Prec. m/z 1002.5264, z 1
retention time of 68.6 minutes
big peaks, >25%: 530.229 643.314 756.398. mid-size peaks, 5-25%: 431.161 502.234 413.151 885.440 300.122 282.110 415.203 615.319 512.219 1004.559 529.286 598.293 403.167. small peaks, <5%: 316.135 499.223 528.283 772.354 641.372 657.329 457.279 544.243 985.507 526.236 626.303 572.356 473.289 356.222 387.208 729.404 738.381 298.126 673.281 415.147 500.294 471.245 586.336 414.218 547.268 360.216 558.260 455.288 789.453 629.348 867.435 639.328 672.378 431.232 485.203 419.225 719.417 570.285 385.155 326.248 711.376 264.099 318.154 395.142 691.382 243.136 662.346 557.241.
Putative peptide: DPSMVILEV - 99%
PTMs: none | Chemical formula: C44H75N9O15S | Theoretical neutral mass: 1001.5103 Da | Backbone bonds with an ion: 6 of 8 | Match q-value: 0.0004 | From protein: Anaphase-promoting complex subunit 2 (ANAPC2, Q9UJX6) | Residues: 411-419 | Protein's organism: Homo sapiens | Observed mass: 1001.519 Da | Order not fixed by the main ion series: D1-S3
Explained peaks:
y3: 360.22
b3: 300.12
b4: 431.16
b5: 530.23
b6: 643.31
b7: 756.40
b8: 885.44
y4-H2O: 455.29
b4-H2O: 413.15
b5-H2O: 512.22
b7-H2O: 738.38
b8-H2O: 867.44
a4: 403.17
a5: 502.23
a6: 615.32
int(LE): 243.14
int(PSM-H2O): 298.13
int(PSM): 316.14
int(SMV): 318.15
int(VIL): 326.25
int(ILE): 356.22
int(PSMV): 415.20
int(SMVI): 431.23
int(MVIL): 457.28
int(PSMVI): 528.28
int(PSMVIL): 641.37

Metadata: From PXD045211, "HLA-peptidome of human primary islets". Sample from Homo sapiens. Experimental condition: material: pancreatic islets; clinical group: non-diabetic donor; treatment: none (untreated); extract: HLA class I-bound peptides (W6/32 immunoprecipitation). Protease: none. Mass spectrometer used: timsTOF SCP.